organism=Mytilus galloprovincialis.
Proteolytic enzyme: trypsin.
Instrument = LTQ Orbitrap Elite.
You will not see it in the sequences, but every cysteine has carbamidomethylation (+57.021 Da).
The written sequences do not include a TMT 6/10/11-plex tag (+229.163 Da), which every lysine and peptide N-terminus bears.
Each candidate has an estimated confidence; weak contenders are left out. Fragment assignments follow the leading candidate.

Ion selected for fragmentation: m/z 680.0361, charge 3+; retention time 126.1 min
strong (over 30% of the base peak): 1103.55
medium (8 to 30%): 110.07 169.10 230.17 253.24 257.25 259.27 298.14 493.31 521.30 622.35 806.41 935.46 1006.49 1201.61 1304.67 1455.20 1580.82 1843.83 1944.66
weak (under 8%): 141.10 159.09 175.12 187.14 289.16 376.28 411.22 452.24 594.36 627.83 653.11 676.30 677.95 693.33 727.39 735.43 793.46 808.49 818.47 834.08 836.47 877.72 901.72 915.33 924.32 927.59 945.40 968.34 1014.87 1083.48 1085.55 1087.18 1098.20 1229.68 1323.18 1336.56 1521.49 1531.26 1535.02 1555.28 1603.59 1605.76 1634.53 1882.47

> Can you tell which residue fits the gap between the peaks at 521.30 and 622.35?
The gap comes to 101.05. The residue that fits is threonine (T), residue mass 101.05.

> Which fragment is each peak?
110.07: H immonium | 141.10: internal-PA-28 | 169.10: internal-PA | 175.12: y1 | 230.17: whole tag | 289.16: y2 | 298.14: internal-PAE | 411.22: internal-PAEL | 493.31: a3 | 521.30: b3 | 594.36: a4 | 622.35: b4 | 676.30: y5-17 | 693.33: y5 | 735.43: b5 | 806.41: y6 | 818.47: b6-18 | 935.46: y7 | 1006.49: y8 | 1085.55: y9-18 | 1103.55: y9

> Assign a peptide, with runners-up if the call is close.
GPHTLTVPAELFQENR (prob. 99%)

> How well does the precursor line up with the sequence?
+0.9 ppm, based on a calculated m/z of 680.0355.

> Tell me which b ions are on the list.
b3, b4 and b5.